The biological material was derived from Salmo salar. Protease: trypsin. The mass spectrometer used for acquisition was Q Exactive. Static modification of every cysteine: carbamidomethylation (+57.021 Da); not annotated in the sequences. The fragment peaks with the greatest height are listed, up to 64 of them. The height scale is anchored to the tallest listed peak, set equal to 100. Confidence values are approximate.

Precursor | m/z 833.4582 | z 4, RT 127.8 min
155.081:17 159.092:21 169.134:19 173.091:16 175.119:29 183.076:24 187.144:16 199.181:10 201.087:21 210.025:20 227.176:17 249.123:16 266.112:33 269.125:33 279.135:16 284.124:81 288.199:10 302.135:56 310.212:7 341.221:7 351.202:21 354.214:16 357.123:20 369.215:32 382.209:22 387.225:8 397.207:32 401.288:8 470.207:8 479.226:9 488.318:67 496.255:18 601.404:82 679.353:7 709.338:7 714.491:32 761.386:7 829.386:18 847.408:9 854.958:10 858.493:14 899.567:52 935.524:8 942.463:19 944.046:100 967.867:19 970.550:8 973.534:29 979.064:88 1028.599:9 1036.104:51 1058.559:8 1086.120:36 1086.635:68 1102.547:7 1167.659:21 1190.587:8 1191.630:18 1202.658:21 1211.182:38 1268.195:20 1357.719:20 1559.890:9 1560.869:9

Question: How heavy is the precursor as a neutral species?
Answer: Mass (neutral) 3329.804 Da, computed as (m/z − 1.00728) × 4.

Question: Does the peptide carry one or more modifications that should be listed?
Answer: No.

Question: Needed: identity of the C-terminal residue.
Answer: Arginine, written R.

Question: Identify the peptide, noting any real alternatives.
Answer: EATIPGNLNSYTIAGLRPGITYEGQLISILR
Chance of being right: 99%
Lower-ranked matches: none

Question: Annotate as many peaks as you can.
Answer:
155.081  internal PG
173.091  a2
175.119  y1
183.076  b2-H2O
199.181  internal LI-CO
201.087  b2
227.176  internal LI
269.125  internal PGN
284.124  b3-H2O
288.199  y2
302.135  b3
369.215  internal TIPG
382.209  internal IPGN
397.207  b4-H2O
401.288  y3
488.318  y4
496.255  internal PGNLN
601.404  y5
714.491  y6
858.493  y15++
899.567  y8
970.550  y18-NH3++
979.064  y18++
1028.599  y9
1086.120  y20++
1167.659  y21++
1202.658  y22-NH3++
1211.182  y22++
1268.195  y23++
1559.890  y14

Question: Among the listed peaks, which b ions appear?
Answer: b2 and b3.